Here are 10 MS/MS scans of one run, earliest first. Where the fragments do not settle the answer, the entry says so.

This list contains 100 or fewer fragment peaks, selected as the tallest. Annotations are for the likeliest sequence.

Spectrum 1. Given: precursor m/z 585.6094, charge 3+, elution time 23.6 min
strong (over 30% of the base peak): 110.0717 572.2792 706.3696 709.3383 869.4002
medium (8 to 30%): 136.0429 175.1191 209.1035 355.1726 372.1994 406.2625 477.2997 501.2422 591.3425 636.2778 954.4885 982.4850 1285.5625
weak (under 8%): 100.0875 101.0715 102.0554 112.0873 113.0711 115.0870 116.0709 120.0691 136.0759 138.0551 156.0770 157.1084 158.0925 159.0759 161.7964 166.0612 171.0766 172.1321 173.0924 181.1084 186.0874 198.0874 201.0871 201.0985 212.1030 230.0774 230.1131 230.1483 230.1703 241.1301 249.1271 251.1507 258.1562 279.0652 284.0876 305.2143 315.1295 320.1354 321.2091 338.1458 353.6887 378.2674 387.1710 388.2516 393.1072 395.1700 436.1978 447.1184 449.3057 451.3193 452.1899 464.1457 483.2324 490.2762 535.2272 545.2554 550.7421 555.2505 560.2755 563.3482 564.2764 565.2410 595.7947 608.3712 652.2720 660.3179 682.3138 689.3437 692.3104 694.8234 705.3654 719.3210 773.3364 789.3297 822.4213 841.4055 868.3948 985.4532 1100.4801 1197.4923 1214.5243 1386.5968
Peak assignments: 175.1191 y1, 436.1978 y3, 565.2410 y4, 636.2778 y5, 773.3364 y6, 387.1710 y6^2+, 406.2625 b1, 477.2997 b2, 591.3425 b3, 706.3696 b4, 869.4002 b5, 982.4850 b6, 560.2755 b7^2+, 595.7947 b8^2+, 660.3179 b9^2+, 157.1084 y1-H2O, 158.0925 y1-NH3, 258.1562 y2-CH4SO, 372.1994 y3-CH4SO, 501.2422 y4-CH4SO, 572.2792 y5-CH4SO, 709.3383 y6-CH4SO, 355.1726 y6-CH4SO^2+, 822.4213 y7-CH4SO, 985.4532 y8-CH4SO, 1100.4801 y9-CH4SO, 1214.5243 y10-CH4SO, 1285.5625 y11-CH4SO, 689.3437 b4-NH3, 378.2674 a1, 449.3057 a2, 563.3482 a3, 841.4055 a5, 954.4885 a6, 564.2764 precursor-CH4SO^3+, 173.0924 AE-CO internal, 181.1084 HA-CO internal, 186.0874 AN internal, 201.0871 AE internal, 209.1035 HA internal, 230.0774 ND internal, 251.1507 IH internal, 279.0652 DM[Dioxidation] internal, 315.1295 AEN internal, 320.1354 HAE-H2O internal, 338.1458 HAE internal, 393.1072 NDM[Dioxidation] internal, 452.1899 HAEN internal, 464.1457 ANDM[Dioxidation] internal, 102.0554 Imm-E, 110.0717 Imm-H, 112.0873 Imm-R-NH3, 305.2143 cleaved tag
ID: [TMTpro]-TANDM[Dioxidation]IHAENM[Oxidation]R
Confidence: 0.90
Bond coverage: 10 of 11 | Protein match: Moesin (MSN, P26038) | Observed mass: 1753.806 Da | Order taken from the database: N10-M11

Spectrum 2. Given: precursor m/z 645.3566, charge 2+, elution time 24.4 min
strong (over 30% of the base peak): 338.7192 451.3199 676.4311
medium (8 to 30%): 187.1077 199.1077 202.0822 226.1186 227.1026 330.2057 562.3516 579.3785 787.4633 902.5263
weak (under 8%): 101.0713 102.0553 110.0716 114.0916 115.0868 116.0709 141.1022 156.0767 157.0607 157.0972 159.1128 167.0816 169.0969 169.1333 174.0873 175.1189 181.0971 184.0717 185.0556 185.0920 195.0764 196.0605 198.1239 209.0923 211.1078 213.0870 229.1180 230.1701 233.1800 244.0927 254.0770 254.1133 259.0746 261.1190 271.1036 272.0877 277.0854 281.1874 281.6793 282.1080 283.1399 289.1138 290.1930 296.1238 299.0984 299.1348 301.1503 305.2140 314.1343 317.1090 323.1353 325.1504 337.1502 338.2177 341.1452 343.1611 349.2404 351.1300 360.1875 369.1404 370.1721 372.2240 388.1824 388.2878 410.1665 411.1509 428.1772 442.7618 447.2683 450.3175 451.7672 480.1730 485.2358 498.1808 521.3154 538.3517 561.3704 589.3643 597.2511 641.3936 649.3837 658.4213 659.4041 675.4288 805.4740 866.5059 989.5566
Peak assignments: 451.3199 y1, 579.3785 y2, 676.4311 y3, 805.4740 y4, 902.5263 y5, 451.7672 y5^2+, 989.5566 y6, 187.1077 b2, 301.1503 b3, 388.1824 b4, 485.2358 b5, 561.3704 y2-H2O, 562.3516 y2-NH3, 658.4213 y3-H2O, 659.4041 y3-NH3, 787.4633 y4-H2O, 442.7618 y5-H2O^2+, 169.0969 b2-H2O, 283.1399 b3-H2O, 370.1721 b4-H2O, 597.2511 b6-NH3, 159.1128 a2, 360.1875 a4, 157.0972 SP-CO internal, 167.0816 SP-H2O internal, 174.0873 SN-CO internal, 184.0717 SN-H2O internal, 185.0920 SP internal, 198.1239 PQ-CO internal, 199.1077 PE-CO internal, 202.0822 SN internal, 209.0923 PE-H2O internal, 226.1186 PQ internal, 227.1026 PE internal, 271.1036 SNS-H2O internal, 289.1138 SNS internal, 296.1238 SPE-H2O internal, 299.1348 NSP internal, 314.1343 SPE internal, 428.1772 NSPE internal, 101.0713 Imm-Q, 102.0553 Imm-E, 305.2140 cleaved tag
ID: VSNSPEPQK[TMTpro]
Confidence: 0.99
Bond coverage: 7 of 8 | Protein match: C-Jun-amino-terminal kinase-interacting protein 4 (SPAG9, O60271) | Observed mass: 1288.699 Da | Order taken from the database: V1-S2

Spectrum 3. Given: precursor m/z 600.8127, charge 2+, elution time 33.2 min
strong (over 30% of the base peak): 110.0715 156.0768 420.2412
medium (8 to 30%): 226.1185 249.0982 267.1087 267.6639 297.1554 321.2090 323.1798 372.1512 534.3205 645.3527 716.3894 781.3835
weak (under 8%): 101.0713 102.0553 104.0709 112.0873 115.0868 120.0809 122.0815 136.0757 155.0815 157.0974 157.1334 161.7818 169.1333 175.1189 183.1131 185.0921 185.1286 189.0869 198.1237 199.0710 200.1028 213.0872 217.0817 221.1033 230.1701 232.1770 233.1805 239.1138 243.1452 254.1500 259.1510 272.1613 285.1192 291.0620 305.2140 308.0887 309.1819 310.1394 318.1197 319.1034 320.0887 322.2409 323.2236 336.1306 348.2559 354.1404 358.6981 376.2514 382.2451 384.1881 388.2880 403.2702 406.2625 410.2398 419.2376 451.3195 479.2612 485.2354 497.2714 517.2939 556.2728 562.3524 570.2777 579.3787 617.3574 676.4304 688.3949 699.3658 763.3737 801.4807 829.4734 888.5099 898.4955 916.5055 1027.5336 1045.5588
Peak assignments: 156.0768 y1, 285.1192 y2, 372.1512 y3, 485.2354 y4, 556.2728 y5, 781.3835 y7, 420.2412 b1, 517.2939 b2, 645.3527 b3, 716.3894 b4, 829.4734 b5, 916.5055 b6, 267.1087 y2-H2O, 354.1404 y3-H2O, 763.3737 y7-H2O, 699.3658 b4-NH3, 898.4955 b6-H2O, 1027.5336 b7-H2O, 617.3574 a3, 688.3949 a4, 801.4807 a5, 888.5099 a6, 157.1334 AL-CO internal, 185.1286 AL internal, 189.0869 SE-CO internal, 198.1237 PQ-CO internal, 199.0710 SE-H2O internal, 200.1028 QA internal, 217.0817 SE internal, 226.1185 PQ internal, 254.1500 ALS-H2O internal, 272.1613 ALS internal, 297.1554 PQA internal, 410.2398 PQAL internal, 497.2714 PQALS internal, 101.0713 Imm-Q, 102.0553 Imm-E, 110.0715 Imm-H, 305.2140 cleaved tag
ID: [TMTpro]-DPQALSEH
Confidence: 0.99
Bond coverage: 7 of 7 | Protein match: Stress-induced-phosphoprotein 1 (STIP1, P31948) | Observed mass: 1199.611 Da | Order taken from the database: none

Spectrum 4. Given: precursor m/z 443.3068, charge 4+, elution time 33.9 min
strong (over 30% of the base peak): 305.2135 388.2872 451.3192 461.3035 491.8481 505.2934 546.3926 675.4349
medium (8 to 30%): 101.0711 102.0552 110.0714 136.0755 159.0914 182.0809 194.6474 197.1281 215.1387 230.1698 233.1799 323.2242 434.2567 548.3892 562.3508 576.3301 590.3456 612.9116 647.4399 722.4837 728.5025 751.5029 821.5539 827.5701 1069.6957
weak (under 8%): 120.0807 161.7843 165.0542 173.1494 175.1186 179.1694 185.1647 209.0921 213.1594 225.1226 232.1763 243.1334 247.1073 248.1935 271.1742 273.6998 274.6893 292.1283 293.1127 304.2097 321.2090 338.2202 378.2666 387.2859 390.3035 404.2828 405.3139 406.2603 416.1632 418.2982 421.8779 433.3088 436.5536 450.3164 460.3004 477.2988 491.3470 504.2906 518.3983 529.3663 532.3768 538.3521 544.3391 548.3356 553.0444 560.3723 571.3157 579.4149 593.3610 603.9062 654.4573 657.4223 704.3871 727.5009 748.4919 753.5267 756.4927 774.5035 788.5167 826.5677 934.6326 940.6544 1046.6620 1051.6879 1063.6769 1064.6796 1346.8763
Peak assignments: 451.3192 y1, 491.8481 y3^2+, 548.3892 y4^2+, 612.9116 y5^2+, 546.3926 b2, 273.6998 b2^2+, 675.4349 b3, 338.2202 b3^2+, 788.5167 b4, 433.3088 y1-H2O, 532.3768 y2-H2O, 603.9062 y5-H2O^2+, 529.3663 b2-NH3, 657.4223 b3-H2O, 405.3139 a1, 518.3983 a2, 647.4399 a3, 774.5035 ELK[TMTpro]V internal, 102.0552 Imm-E, 305.2135 cleaved tag
ID: K[TMTpro]LELK[TMTpro]VK[TMTpro]
Confidence: 0.60
Other contenders: [TMTpro]-KLELK[TMTpro]VK[TMTpro] - 0.05
These differ only in where the modification sits.
Observed mass: 1769.198 Da

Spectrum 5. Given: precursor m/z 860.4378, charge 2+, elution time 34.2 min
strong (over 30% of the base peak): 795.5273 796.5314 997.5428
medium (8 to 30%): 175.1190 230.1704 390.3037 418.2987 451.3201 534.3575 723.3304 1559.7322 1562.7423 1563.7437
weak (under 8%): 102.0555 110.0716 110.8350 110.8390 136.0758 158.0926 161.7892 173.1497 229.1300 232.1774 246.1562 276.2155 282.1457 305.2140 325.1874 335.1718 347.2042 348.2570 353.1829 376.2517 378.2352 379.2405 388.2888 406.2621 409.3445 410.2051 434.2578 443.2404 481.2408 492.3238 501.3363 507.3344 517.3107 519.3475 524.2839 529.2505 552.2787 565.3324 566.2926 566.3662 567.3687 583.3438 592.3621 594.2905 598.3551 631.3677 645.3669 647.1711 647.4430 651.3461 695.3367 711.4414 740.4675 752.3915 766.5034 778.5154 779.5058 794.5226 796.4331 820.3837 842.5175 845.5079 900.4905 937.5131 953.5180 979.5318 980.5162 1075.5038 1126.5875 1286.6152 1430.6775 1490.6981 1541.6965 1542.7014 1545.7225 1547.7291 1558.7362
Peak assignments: 175.1190 y1, 246.1562 y2, 347.2042 y3, 517.3107 y5, 645.3669 y7, 900.4905 y10, 997.5428 y11, 1126.5875 y12, 1286.6152 y13, 434.2578 b1, 594.2905 b2, 723.3304 b3, 820.3837 b4, 1075.5038 b7, 158.0926 y1-NH3, 229.1300 y2-NH3, 979.5318 y11-H2O, 980.5162 y11-NH3, 406.2621 a1, 566.2926 a2, 695.3367 a3, 282.1457 PPS internal, 353.1829 PPSA internal, 410.2051 PPSAG internal, 481.2408 PPSAGA internal, 102.0555 Imm-E, 305.2140 cleaved tag
ID: [TMTpro]-EC[Carbamidomethyl]EPPSAGAAVTAR
Confidence: 0.99
Bond coverage: 9 of 13 | Protein match: Endoplasmic reticulum junction formation protein lunapark (LNPK, Q9C0E8) | Observed mass: 1718.861 Da | Order taken from the database: P5-A7, G8-A9, A10-V11

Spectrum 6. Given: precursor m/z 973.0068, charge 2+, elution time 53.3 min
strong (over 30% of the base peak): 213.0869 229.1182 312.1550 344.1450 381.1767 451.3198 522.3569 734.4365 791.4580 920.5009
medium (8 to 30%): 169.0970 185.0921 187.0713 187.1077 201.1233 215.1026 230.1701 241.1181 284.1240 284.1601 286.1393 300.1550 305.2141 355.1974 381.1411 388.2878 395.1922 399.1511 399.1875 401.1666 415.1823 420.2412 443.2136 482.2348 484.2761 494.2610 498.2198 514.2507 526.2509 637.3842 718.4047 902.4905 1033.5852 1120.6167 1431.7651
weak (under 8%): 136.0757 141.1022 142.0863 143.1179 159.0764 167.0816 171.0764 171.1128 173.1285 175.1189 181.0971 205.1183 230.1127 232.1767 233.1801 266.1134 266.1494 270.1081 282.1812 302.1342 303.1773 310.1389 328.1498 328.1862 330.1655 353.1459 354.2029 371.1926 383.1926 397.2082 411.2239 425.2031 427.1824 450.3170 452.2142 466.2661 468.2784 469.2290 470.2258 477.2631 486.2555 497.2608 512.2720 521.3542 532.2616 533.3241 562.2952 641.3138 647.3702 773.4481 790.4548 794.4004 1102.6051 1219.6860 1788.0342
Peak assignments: 451.3198 y1, 522.3569 y2, 637.3842 y3, 734.4365 y4, 791.4580 y5, 920.5009 y6, 1033.5852 y7, 1120.6167 y8, 1219.6860 y9, 1431.7651 y11, 215.1026 b2, 328.1862 b3, 443.2136 b4, 514.2507 b5, 773.4481 y5-H2O, 902.4905 y6-H2O, 1102.6051 y8-H2O, 425.2031 b4-H2O, 187.1077 a2, 486.2555 a5, 270.1081 GPD internal, 284.1240 DAP internal, 300.1550 IDA internal, 302.1342 DVS internal, 312.1550 PDV internal, 330.1655 SIE internal, 344.1450 DID internal, 383.1926 APDV internal, 397.2082 IDAP internal, 399.1511 DAPD internal, 399.1875 PDVS internal, 415.1823 DIDA internal, 512.2720 PDVSI internal, 641.3138 PDVSIE internal, 305.2141 cleaved tag
ID: VDIDAPDVSIEGPDAK[TMTpro]
Confidence: 0.99
Bond coverage: 13 of 15 | Protein match: Neuroblast differentiation-associated protein AHNAK (AHNAK, Q09666) | Observed mass: 1943.999 Da | Order taken from the database: V1-D2, P6-D7

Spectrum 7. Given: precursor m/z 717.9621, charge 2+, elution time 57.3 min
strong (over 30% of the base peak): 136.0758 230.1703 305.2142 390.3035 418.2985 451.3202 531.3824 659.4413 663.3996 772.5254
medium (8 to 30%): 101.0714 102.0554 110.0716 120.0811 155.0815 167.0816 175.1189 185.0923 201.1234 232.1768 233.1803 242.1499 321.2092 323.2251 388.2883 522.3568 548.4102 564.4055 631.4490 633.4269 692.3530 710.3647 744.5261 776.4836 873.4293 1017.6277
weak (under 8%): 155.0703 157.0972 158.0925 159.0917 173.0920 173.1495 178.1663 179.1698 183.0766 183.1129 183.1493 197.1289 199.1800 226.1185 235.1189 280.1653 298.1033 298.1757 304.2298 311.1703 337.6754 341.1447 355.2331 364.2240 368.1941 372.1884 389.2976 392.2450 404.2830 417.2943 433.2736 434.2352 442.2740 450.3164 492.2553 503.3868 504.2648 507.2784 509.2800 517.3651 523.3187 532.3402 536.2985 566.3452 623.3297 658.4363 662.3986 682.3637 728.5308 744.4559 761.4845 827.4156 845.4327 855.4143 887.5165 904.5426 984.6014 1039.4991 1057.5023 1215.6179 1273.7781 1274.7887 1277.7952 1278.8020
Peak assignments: 451.3202 y1, 566.3452 y2, 663.3996 y3, 776.4836 y4, 904.5426 y5, 1017.6277 y6, 418.2985 b1, 531.3824 b2, 659.4413 b3, 772.5254 b4, 984.6014 b6, 887.5165 y5-NH3, 390.3035 a1, 503.3868 a2, 631.4490 a3, 744.5261 a4, 242.1499 LQ internal, 355.2331 LQL internal, 101.0714 Imm-Q, 305.2142 cleaved tag
ID: [TMTpro]-LLQLPDK[TMTpro]
Confidence: 0.95
Bond coverage: 6 of 6 | Observed mass: 1433.910 Da | Order taken from the database: none

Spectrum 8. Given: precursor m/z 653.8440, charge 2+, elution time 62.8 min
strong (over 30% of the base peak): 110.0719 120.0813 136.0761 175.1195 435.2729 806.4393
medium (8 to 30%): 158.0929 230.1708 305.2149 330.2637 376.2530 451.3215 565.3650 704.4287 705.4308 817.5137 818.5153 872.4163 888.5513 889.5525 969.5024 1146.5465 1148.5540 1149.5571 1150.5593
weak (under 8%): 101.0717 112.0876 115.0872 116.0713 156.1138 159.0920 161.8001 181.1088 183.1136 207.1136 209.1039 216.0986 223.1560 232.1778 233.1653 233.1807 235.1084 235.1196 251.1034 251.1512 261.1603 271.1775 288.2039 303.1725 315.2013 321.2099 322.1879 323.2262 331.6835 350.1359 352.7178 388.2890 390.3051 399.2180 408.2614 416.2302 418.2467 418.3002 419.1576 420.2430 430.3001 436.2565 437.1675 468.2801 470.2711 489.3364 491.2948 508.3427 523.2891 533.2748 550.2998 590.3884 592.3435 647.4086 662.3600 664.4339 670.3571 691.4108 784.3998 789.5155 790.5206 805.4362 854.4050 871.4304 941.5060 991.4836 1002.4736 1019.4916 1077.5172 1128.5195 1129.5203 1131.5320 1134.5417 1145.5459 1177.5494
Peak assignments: 175.1195 y1, 288.2039 y2, 435.2729 y3, 550.2998 y4, 784.3998 y6, 871.4304 y7, 436.2565 b1, 523.2891 b2, 670.3571 b3, 872.4163 b5, 1019.4916 b6, 158.0929 y1-NH3, 271.1775 y2-NH3, 418.2467 y3-NH3, 533.2748 y4-NH3, 854.4050 b5-H2O, 408.2614 a1, 350.1359 FSD internal, 437.1675 SFSD internal, 112.0876 Imm-R-NH3, 120.0813 Imm-F, 305.2149 cleaved tag
ID: [TMTpro]-MSFSDFLR
Confidence: 0.99
Bond coverage: 7 of 7 | Protein match: Calpain-2 catalytic subunit (CAPN2, P17655) | Observed mass: 1305.673 Da | Order taken from the database: none

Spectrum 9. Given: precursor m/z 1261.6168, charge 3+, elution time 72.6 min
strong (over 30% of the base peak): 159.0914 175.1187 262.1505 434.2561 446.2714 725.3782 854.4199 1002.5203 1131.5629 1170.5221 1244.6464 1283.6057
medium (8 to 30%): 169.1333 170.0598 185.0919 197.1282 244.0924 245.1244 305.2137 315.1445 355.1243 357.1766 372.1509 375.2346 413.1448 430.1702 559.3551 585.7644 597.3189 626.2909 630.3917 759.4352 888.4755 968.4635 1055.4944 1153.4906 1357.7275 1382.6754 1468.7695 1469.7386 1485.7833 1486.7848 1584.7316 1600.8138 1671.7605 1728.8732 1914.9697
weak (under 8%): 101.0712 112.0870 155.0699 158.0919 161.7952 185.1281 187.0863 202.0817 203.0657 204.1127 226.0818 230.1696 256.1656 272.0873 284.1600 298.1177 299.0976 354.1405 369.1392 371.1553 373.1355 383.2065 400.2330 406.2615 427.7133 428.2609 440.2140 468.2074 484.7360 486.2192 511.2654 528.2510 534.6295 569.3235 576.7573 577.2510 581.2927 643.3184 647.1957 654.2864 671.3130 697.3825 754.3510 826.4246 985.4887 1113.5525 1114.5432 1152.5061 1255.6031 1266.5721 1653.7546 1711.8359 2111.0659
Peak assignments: 175.1187 y1, 262.1505 y2, 375.2346 y3, 446.2714 y4, 559.3551 y5, 630.3917 y6, 759.4352 y7, 888.4755 y8, 1002.5203 y9, 1131.5629 y10, 1244.6464 y11, 1357.7275 y12, 1485.7833 y13, 1600.8138 y14, 1728.8732 y15, 2111.0659 y18, 434.2561 b1, 597.3189 b2, 725.3782 b3, 854.4199 b4, 968.4635 b5, 1055.4944 b6, 1170.5221 b7, 1283.6057 b8, 1382.6754 b9, 1584.7316 b11, 1671.7605 b12, 158.0919 y1-NH3, 245.1244 y2-NH3, 428.2609 y4-H2O, 985.4887 y9-NH3, 1113.5525 y10-H2O, 1114.5432 y10-NH3, 1468.7695 y13-NH3, 1711.8359 y15-NH3, 1152.5061 b7-H2O, 1153.4906 b7-NH3, 1266.5721 b8-NH3, 1653.7546 b12-H2O, 406.2615 a1, 569.3235 a2, 697.3825 a3, 826.4246 a4, 1255.6031 precursor-NH3^3+, 169.1333 PV-CO internal, 185.0919 SP internal, 185.1281 AI internal, 197.1282 PV internal, 202.0817 NS internal, 203.0657 SD internal, 226.0818 EN-H2O internal, 244.0924 EN internal, 256.1656 AIA internal, 284.1600 SPV internal, 315.1445 WQ internal, 354.1405 QEN-H2O internal, 355.1243 ENE-H2O internal, 357.1766 DQI internal, 372.1509 QEN internal, 373.1355 ENE internal, 383.2065 PVW internal, 430.1702 WQD internal, 486.2192 LENE internal, 511.2654 PVWQ internal, 626.2909 PVWQD internal, 754.3510 PVWQDQ internal, 101.0712 Imm-Q, 112.0870 Imm-R-NH3, 159.0914 Imm-W, 305.2137 cleaved tag, 1486.7848 y13 isotope
ID: [TMTpro]-EYQENSDIVSDSPVWQDQILENEEAIALSR as its M+1 isotope
Confidence: 0.99
Bond coverage: 26 of 29 | Protein match: Rab proteins geranylgeranyltransferase component A 1 (CHM, P24386) | Observed mass: 3781.829 Da (M+1 peak) | Order taken from the database: S10-D11, P13-W15

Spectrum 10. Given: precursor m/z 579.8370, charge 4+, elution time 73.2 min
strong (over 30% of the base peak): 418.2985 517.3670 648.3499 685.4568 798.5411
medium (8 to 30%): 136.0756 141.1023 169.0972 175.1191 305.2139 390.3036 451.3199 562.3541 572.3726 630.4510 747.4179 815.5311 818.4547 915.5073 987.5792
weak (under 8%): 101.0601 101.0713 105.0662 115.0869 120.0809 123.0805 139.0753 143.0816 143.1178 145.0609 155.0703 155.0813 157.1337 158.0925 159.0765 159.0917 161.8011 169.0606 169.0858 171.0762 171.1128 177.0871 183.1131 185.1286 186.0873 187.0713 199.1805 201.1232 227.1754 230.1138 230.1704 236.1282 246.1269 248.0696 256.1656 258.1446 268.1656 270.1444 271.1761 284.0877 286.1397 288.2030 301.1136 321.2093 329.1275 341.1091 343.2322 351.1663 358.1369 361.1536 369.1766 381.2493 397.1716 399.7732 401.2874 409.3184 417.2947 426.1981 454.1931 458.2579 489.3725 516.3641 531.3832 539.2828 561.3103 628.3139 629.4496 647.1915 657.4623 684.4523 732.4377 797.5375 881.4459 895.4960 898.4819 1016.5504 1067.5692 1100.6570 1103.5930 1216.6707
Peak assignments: 175.1191 y1, 288.2030 y2, 401.2874 y3, 648.3499 y5, 747.4179 y6, 818.4547 y7, 915.5073 y8, 458.2579 y8^2+, 1016.5504 y9, 1103.5930 y10, 1216.6707 y11, 418.2985 b1, 517.3670 b2, 630.4510 b3, 815.5311 b5, 987.5792 b7, 1100.6570 b8, 158.0925 y1-NH3, 271.1761 y2-NH3, 898.4819 y8-NH3, 390.3036 a1, 489.3725 a2, 141.1023 PA-CO internal, 143.1178 IG-CO internal, 169.0972 PA internal, 171.1128 IG internal, 183.1131 LS-H2O internal, 186.0873 GQ internal, 199.1805 IL-CO internal, 201.1232 LS internal, 227.1754 IL internal, 248.0696 SC[Carbamidomethyl] internal, 258.1446 AVS internal, 268.1656 PAV internal, 270.1444 TPA internal, 286.1397 N[Deamidated]GI internal, 301.1136 GQN[Deamidated] internal, 358.1369 GQN[Deamidated]G internal, 361.1536 SC[Carbamidomethyl]I internal, 628.3139 PAVSC[Carbamidomethyl]I internal, 101.0713 Imm-Q, 305.2139 cleaved tag
ID: [TMTpro]-LVIGQN[Deamidated]GILSTPAVSC[Carbamidomethyl]IIR
Confidence: 0.98
Bond coverage: 15 of 18 | Protein match: Phosphoglucomutase-1 (PGM1, P36871) | Observed mass: 2315.319 Da | Order taken from the database: G4-Q5, N6-G7, S15-C16

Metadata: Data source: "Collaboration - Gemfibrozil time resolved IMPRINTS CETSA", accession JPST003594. Sample source (organism): Homo sapiens. Sample conditions: strain: PC3; fraction: 18. The proteins underwent trypsin digestion. Setup: Q Exactive, HCD.